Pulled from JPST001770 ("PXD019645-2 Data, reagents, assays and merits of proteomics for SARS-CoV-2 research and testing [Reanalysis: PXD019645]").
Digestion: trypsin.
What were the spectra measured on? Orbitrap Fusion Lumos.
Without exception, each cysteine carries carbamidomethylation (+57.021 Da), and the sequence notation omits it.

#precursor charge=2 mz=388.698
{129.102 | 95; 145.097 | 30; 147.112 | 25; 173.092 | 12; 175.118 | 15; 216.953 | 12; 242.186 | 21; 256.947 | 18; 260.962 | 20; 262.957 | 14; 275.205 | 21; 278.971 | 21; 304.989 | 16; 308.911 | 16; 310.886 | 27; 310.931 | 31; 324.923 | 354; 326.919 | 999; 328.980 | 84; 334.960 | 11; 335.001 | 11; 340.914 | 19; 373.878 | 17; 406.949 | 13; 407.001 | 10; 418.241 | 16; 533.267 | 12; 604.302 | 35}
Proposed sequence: TAADKDR
Probability: 90%
Mods: none; Theoretical neutral mass: 775.3824 Da; Intensity explained: 6%
Peaks accounted for: y1 175.118; y3 418.241; y4 533.267; y5 604.302; b2 173.092; a2 145.097